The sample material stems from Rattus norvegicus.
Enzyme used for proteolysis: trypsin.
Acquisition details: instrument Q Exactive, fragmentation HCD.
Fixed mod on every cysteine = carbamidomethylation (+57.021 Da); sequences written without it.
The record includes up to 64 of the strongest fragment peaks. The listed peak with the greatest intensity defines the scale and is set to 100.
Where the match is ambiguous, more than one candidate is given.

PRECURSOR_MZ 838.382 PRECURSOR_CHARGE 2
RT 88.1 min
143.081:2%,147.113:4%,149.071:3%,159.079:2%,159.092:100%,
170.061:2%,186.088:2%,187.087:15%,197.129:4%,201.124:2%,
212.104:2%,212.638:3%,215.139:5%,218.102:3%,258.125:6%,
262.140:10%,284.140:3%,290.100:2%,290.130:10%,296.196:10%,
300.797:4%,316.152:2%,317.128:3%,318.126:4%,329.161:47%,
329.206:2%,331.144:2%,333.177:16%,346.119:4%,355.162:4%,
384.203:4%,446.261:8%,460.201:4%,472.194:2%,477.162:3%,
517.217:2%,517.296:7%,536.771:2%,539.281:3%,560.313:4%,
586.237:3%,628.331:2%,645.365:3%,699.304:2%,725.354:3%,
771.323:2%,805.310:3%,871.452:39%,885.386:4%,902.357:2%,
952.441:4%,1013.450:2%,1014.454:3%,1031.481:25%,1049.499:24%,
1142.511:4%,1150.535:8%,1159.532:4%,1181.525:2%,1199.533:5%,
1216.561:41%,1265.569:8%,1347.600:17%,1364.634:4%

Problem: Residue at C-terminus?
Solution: Lysine, i.e. K.

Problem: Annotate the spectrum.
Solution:
147.11 y1
262.14 y2
333.18 y3
446.26 y4
517.30 y5
871.45 y8
1031.48 y9
1159.53 y10
1216.56 y11
1347.60 y12
143.08 b2
329.16 b3
460.20 b4
517.22 b5
805.31 b7
902.36 b8
316.15 y3-NH3
628.33 y6-NH3
1014.45 y9-NH3
1142.51 y10-NH3
1199.53 y11-NH3
186.09 internal GQ
258.13 internal AW
290.13 internal WM-CO
317.13 internal MGQ
318.13 internal WM
346.12 internal GQC
355.16 internal PEQ
477.16 internal MGQC
539.28 internal PEQAL
159.09 immonium W

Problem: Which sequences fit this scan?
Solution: {"AAWMGQCPEQALADK": "99%"}